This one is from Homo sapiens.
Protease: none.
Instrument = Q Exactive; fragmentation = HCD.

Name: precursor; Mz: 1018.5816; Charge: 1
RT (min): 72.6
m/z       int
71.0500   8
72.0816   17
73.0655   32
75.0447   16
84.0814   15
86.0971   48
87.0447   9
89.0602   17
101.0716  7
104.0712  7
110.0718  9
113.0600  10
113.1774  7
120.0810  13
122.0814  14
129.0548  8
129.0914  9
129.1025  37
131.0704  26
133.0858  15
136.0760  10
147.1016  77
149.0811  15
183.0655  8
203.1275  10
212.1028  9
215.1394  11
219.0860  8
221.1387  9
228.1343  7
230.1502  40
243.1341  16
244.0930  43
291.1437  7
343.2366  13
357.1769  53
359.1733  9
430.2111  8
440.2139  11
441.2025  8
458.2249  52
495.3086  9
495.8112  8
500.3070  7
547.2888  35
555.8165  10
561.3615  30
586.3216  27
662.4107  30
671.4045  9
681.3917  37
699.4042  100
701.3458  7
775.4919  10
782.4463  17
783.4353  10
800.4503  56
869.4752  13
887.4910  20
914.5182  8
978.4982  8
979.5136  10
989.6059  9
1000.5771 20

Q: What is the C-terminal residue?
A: Leucine or isoleucine, written L/I.

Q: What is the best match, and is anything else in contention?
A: {"NEITKLTSL": 0.99}

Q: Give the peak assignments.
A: y5 at 561.3615 | y6 at 662.4107 | y7 at 775.4919 | b2 at 244.0930 | b3 at 357.1769 | b4 at 458.2249 | b5 at 586.3216 | b6 at 699.4042 | b7 at 800.4503 | b8 at 887.4910 | b4-H2O at 440.2139 | b4-NH3 at 441.2025 | b6-H2O at 681.3917 | b7-H2O at 782.4463 | b8-H2O at 869.4752 | a6 at 671.4045 | prec-H2O at 1000.5771 | int(IT) at 215.1394 | int(TK) at 230.1502 | int(EI) at 243.1341 | int(ITK) at 343.2366 | imm. K-NH3 at 84.0814 | imm. L/I at 86.0971

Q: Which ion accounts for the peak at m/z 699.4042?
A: The ion at m/z 699.4042 is b6, corresponding to the first 6 residues (NEITKL), charge 1+.

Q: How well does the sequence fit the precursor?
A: m/z (calc) = 1018.5779; error = +3.6 ppm.